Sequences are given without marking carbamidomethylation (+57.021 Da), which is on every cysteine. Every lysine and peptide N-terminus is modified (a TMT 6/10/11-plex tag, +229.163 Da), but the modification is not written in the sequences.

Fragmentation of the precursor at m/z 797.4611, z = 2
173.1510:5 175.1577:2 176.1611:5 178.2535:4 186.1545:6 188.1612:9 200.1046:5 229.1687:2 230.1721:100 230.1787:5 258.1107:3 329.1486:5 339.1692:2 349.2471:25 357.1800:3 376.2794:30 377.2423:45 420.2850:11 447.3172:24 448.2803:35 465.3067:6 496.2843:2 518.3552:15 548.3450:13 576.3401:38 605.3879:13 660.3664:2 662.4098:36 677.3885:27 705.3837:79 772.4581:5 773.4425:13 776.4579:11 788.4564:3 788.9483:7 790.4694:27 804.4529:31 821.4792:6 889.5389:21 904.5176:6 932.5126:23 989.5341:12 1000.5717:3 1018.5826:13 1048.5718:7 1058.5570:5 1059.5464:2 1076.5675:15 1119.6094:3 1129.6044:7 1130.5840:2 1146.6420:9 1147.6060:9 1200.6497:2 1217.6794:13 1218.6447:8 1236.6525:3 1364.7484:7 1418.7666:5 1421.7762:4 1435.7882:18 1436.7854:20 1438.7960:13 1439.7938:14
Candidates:
- FAQEVQGSAAK (prob. 99%)
Chemical formula: C65[13C]8H118N16[15N]2O21
Calculated monoisotopic mass: 1592.8928 Da
Mass error: +9.3 ppm
Explained intensity: 85%
Bonds covered: 10 of 10
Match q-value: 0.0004
Source protein: Band 7 protein (Dhaf_3314, B8G2I2)
Organism: Desulfitobacterium hafniense
Stretches of unproven order: none
Fragment assignments: tag ion = 230.1721, b4 = 705.3837, b1 = 377.2423, b3 = 576.3401, y5 = 662.4098, b2 = 448.2803, b5 = 804.4529, y1 = 376.2794, a4 = 677.3885, y6 = 790.4694, a1 = 349.2471, y2 = 447.3172, b6 = 932.5126, y7 = 889.5389, b8 = 1076.5675, y3 = 518.3552, y8 = 1018.5826, a3 = 548.3450, y10 = 1217.6794, y6-NH3 = 773.4425, y4 = 605.3879, b7 = 989.5341, a5 = 776.4579, a2 = 420.2850, y9 = 1146.6420, b9 = 1147.6060, b10 = 1218.6447, b9-H2O = 1129.6044, p-NH3^2 = 788.9483, a8 = 1048.5718, a6 = 904.5176, int. AQ = 200.1046, y6-H2O = 772.4581, int. AQE = 329.1486, b8-H2O = 1058.5570, a9 = 1119.6094, int. QE = 258.1107, int. QEV = 357.1800, p-H2O^2 = 788.4564, y8-H2O = 1000.5717, b8-NH3 = 1059.5464, int. QEV-H2O = 339.1692, y10-NH3 = 1200.6497, b9-NH3 = 1130.5840

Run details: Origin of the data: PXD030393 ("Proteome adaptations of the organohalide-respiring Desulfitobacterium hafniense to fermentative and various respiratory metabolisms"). Species of origin: Desulfitobacterium hafniense DCB-2. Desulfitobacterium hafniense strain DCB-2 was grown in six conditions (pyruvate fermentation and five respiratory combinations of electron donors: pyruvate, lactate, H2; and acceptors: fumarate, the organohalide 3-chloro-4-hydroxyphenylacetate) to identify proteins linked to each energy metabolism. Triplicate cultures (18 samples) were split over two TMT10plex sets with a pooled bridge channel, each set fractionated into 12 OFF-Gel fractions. Sample conditions: strain: DCB-2; material: cells; extract: OFF-Gel peptide fraction; fraction: 06. The proteins were cleaved with trypsin. Peptides were fragmented with HCD and the spectra were recorded on Orbitrap Fusion Lumos.